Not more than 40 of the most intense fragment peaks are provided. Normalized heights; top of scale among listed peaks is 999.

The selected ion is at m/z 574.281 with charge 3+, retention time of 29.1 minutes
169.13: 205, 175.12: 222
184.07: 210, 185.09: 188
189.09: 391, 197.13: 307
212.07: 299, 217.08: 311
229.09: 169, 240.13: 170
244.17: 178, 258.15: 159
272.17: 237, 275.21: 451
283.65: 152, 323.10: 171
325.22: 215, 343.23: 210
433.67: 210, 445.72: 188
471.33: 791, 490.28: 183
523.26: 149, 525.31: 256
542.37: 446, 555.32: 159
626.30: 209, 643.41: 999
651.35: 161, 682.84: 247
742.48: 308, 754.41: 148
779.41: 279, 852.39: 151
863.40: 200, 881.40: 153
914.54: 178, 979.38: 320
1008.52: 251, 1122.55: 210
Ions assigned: y2 +KK 275.21, y5 +DNF 651.35, y6 +Q 779.41, y8 +TQ 1008.52, y9 +N 1122.55, y10^2 +E 626.30, y11^2 +L 682.84, b2 +NN 229.09, y7-NH3^2 445.72, b2-NH3 212.07
Proposed peptides: {"NNQLENTQQDNFKK": "high, 99%"}
Modifications: none
Elemental formula: C71H113N23O27
Share of listed intensity explained: 24%
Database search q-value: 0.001
Residues whose order the peaks leave open: T7-Q8, D10-F12

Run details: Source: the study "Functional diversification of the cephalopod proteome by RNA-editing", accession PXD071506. Species listed for the study: Homo sapiens and Doryteuthis pealeii. The digest was prepared with trypsin. The spectra come from Orbitrap Exploris 480, and fragmentation was by HCD.